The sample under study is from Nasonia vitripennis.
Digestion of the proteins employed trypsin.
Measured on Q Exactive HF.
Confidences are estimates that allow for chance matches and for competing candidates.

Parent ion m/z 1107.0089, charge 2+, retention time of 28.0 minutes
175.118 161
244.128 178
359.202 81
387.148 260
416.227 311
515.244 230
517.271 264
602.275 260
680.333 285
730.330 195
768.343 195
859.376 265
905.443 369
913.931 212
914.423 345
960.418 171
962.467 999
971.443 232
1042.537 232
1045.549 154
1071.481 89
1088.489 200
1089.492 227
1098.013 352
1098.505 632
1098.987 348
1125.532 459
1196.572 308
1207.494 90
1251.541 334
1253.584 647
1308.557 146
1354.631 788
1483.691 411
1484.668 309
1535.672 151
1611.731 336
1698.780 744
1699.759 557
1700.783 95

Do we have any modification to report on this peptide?
Modifications to report: none.

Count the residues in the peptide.
It contains 21 residues.

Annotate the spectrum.
175.118 [y_1 +R], 359.202 [y_3 +PS], 416.227 [y_4 +G], 517.271 [y_5 +T], 680.333 [y_6 +Y], 905.443 [y_8 +PQ], 962.467 [y_9 +G], 1125.532 [y_10 +Y], 1196.572 [y_11 +A], 1253.584 [y_12 +G], 1354.631 [y_13 +T], 1611.731 [y_15 +QE], 1698.780 [y_16 +S], 913.931 [y_17(2+) +K], 971.443 [y_18(2+) +D], 1071.481 [y_20(2+) +AE], 387.148 [b_4], 515.244 [b_5 +K], 602.275 [b_6 +S], 730.330 [b_7 +Q], 859.376 [b_8 +E], 960.418 [b_9 +T], 1088.489 [b_11 +GA], 1251.541 [b_12 +Y], 1308.557 [b_13 +G], 244.128 [a_3], 1089.492 [b_11+i]

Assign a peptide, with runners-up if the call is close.
1. AAEDKSQETGAYGPQYTGPSR 99%